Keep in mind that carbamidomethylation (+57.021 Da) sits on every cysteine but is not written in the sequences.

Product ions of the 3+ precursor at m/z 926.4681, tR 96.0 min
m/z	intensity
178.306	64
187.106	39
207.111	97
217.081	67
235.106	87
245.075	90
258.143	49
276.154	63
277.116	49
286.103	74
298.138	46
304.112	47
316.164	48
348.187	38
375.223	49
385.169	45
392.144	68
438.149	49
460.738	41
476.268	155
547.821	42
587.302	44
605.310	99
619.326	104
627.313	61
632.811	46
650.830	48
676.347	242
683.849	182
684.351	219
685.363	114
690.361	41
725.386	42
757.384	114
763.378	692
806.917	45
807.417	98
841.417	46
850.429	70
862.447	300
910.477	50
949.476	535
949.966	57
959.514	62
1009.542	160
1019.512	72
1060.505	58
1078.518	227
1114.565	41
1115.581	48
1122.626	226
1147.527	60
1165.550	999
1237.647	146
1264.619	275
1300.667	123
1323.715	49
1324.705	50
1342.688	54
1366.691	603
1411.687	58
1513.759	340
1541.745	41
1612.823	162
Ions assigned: [(276.154, "y2 +EK"), (375.223, "y3 +V"), (476.268, "y4 +T"), (605.310, "y5 +E"), (676.347, "y6 +A"), (763.378, "y7 +S"), (862.447, "y8 +V"), (949.476, "y9 +S"), (1078.518, "y10 +E"), (1165.550, "y11 +S"), (1264.619, "y12 +V"), (632.811, "y12(2+)"), (1411.687, "y13 +F"), (235.106, "b2 +AY"), (348.187, "b3 +L"), (685.363, "b6 +SLH"), (910.477, "b8 +PQ"), (1009.542, "b9 +V"), (1122.626, "b10 +L"), (1237.647, "b11 +D"), (619.326, "b11(2+)"), (1366.691, "b12 +E"), (683.849, "b12(2+)"), (1513.759, "b13 +F"), (757.384, "b13(2+)"), (1612.823, "b14 +V"), (806.917, "b14(2+)"), (850.429, "b15(2+) +S"), (258.143, "y2-H2O"), (587.302, "y5-H2O"), (1060.505, "y10-H2O"), (207.111, "a2"), (187.106, "internal-VS"), (217.081, "internal-SE"), (245.075, "internal-DE"), (277.116, "internal-EF"), (286.103, "internal-SES-H2O"), (304.112, "internal-SES"), (392.144, "internal-DEF"), (684.351, "b12(2+) M+1")]
Peptide: AYLSLHPQVLDEFVSESVSAETVEK
Match confidence: confident
Runners-up: none close
Elemental formula: C124H193N29O43
Precursor mass error: +0.6 ppm
Matched intensity: 84%
Bonds covered: 19 of 24
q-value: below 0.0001
From protein: cAMP and cAMP-inhibited cGMP 3',5'-cyclic phosphodiesterase 10A (PDE10A, Q9Y233)
Measured neutral mass: 2776.382 Da
Order not shown by the fragments: A1-Y2, S4-H6, P7-Q8, E24-K25

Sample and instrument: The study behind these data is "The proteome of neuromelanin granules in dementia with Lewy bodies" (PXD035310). Taxon: Homo sapiens. For digestion, trypsin was used. Instrument: Orbitrap Fusion Lumos, HCD.